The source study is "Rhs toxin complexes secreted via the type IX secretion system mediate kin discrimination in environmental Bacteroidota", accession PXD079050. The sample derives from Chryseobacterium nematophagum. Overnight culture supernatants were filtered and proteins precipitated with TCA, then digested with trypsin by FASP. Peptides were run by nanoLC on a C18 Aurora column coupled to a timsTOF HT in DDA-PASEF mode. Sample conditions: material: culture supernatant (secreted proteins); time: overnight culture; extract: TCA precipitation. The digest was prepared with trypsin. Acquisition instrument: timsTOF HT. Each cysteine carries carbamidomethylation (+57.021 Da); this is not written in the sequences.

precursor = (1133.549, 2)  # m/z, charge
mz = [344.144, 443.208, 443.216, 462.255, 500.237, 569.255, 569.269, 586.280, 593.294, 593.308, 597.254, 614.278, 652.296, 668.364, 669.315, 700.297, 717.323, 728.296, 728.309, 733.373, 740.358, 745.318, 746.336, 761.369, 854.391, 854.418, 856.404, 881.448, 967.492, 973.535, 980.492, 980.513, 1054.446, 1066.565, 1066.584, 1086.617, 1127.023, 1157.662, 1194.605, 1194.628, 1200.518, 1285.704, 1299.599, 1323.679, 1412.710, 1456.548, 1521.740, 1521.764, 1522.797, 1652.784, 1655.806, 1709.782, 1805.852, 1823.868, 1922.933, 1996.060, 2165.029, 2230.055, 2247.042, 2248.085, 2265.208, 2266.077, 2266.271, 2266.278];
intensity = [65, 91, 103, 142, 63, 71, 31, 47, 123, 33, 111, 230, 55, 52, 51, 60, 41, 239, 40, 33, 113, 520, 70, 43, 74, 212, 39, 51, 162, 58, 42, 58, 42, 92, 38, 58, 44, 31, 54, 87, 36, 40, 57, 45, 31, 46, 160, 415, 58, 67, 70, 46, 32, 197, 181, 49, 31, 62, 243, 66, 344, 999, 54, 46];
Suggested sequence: DDLVGNMPTEQVINFMSVEK (0.99)
Chemical formula: C97H156N24O34S2; Share of listed intensity explained: 65%; Backbone bonds with an ion: 13 of 19; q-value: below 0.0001; Observed mass: 2265.083 Da
Assignments: b3+ 344.144 | b4+ 443.216 | y4+ 462.255 | b5+ 500.237 | a6+ 586.280 | y5+ 593.294 | b6-NH3+ 597.254 | b6+ 614.278 | PTEQVI internal 668.364 | a7+ 717.323 | b7-NH3+ 728.296 | y6+ 740.358 | b7+ 745.318 | y7+ 854.418 | y8+ 967.492 | b10-H2O+ 1054.446 | y9+ 1066.565 | y10+ 1194.628 | b11+ 1200.518 | b12+ 1299.599 | y11+ 1323.679 | y13+ 1521.764 | y14+ 1652.784 | b15-H2O+ 1655.806 | y16-H2O+ 1805.852 | y16+ 1823.868 | y17+ 1922.933 | precursor+ 2266.077